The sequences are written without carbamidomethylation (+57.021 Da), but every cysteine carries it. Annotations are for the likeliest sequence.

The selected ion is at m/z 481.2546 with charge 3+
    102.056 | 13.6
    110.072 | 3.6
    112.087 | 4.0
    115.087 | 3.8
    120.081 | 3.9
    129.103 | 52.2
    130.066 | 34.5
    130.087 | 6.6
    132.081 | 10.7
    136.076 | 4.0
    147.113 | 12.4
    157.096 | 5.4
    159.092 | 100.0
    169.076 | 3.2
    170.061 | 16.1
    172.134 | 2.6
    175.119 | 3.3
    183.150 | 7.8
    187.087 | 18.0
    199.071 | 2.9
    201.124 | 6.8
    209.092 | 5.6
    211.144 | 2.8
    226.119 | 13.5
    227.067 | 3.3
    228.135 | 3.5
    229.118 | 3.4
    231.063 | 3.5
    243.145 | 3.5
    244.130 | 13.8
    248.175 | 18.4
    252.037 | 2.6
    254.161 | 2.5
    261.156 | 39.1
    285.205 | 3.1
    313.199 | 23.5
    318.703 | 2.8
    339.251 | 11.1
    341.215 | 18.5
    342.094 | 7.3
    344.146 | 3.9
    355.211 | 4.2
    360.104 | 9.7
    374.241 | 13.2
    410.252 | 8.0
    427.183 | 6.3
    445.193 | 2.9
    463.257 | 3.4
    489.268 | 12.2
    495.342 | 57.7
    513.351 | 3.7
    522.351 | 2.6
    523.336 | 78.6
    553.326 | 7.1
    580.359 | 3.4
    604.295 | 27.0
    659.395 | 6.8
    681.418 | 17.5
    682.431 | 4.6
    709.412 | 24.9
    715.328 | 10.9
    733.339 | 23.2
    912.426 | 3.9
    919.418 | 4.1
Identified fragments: imm. W 159.092 | b5 523.336 | a5 495.342 | a2 129.103 | y2 261.156 | y5 604.295 | b6 709.412 | b3 313.199 | y6 733.339 | a6 681.418 | y2-NH3 244.130 | imm. E 102.056 | y3 374.241 | y1 147.113 | y4 489.268 | y6-H2O 715.328 | internal EDD 360.104 | b4 410.252 | internal PI-CO 183.150 | internal EDD-H2O 342.094 | internal RPIW 553.326 | internal DI-CO 201.124 | y1-NH3 130.087 | b2 157.096 | b6^2 355.211 | y7 919.418 | imm. R-NH3 112.087 | internal DDI 344.146 | y2-H2O 243.145 | internal DD 231.063 | internal IN 228.135 | internal DI 229.118 | a3 285.205 | internal PI 211.144 | internal RP 254.161
Leading candidate: GVRPIWEDDINK 99%
PTMs: none; Mass error: +4.0 ppm; Species: Gibberella zeae; Observed mass: 1440.742 Da; Order taken from the database: G1-V2

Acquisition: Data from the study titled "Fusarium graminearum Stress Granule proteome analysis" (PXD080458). The analysed material came from Fusarium graminearum. Recorded for this sample: extract: stress granule-enriched fraction. Protease used: trypsin. The peptides were measured on Q Exactive.